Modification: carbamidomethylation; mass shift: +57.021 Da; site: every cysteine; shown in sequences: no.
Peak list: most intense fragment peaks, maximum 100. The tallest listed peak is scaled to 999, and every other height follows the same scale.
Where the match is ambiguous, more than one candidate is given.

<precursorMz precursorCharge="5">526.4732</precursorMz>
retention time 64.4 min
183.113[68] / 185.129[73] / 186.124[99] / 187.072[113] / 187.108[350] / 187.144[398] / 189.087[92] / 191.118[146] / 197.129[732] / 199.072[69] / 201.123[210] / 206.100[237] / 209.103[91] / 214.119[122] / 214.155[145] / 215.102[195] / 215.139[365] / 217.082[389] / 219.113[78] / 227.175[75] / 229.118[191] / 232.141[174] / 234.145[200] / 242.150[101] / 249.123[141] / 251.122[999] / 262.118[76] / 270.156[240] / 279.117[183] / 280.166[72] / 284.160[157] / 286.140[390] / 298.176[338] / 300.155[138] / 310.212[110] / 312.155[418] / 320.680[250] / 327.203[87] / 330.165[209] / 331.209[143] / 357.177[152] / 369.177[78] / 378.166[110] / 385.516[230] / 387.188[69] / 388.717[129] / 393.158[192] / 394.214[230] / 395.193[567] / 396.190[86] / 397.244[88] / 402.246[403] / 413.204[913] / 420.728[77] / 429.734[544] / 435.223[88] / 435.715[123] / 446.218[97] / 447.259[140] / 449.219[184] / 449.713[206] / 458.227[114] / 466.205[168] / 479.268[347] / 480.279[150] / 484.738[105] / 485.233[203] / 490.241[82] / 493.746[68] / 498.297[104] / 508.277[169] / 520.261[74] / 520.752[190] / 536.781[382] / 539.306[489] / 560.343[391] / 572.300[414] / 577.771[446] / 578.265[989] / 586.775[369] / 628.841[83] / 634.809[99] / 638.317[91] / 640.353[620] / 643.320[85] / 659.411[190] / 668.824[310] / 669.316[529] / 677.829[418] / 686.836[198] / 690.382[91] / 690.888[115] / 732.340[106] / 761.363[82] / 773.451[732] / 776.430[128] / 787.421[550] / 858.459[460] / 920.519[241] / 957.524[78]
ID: QLAGHAEAHAADLSLADVAFTHAVGR - high
Modified residues: none
Elemental formula: C114H178N36O36
Calculated mass: 2627.3204 Da
Matched intensity: 51%
Backbone bonds with an ion: 16 of 25
From protein: Non-ribosomal peptide synthetase/polyketide synthase (MXAN_3779, Q1D5W2)
Residues: 6889-6914
Protein's organism: Myxococcus xanthus
Precursor neutral mass: 2627.330 Da
Order not fixed by the main ion series: Q1-L2, A3-H9, A11-D12, G25-R26
Matched peaks:
ion	m/z
int LS-H2O	183.11
int LA	185.13
int AD	187.07
int DV-CO	187.11
int AF-CO	191.12
int LS	201.12
int HA	209.10
a2	214.16
int DV	215.10
int AF	219.11
int DL	229.12
y2	232.14
b2	242.15
int FT	249.12
y5++	270.16
int ADV	286.14
int ADL	300.16
y6++	320.68
y3	331.21
int ADVA	357.18
int ADLS	387.19
y7++	394.21
y4	402.25
y8-H2O++	420.73
y8++	429.73
b9-H2O++	449.22
b9-NH3++	449.71
b9++	458.23
y9++	479.27
b10-H2O++	484.74
b10-NH3++	485.23
b5-NH3	490.24
b10++	493.75
b11-H2O++	520.26
b11-NH3++	520.75
y10++	536.78
y5	539.31
y11++	572.30
b12-H2O++	577.77
b12-NH3++	578.27
b12++	586.78
y12++	628.84
b13-NH3++	634.81
y6	640.35
b13++	643.32
b14-H2O++	677.83
b14++	686.84
b8-NH3	761.36
y7	787.42
y8	858.46
y9	957.52

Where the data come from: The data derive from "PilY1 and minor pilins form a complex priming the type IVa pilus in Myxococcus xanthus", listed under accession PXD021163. Source organism: Myxococcus xanthus DK 1622. Sample details: strain: DK1622 derivative. Proteolysis was carried out with trypsin. Recorded on Q Exactive.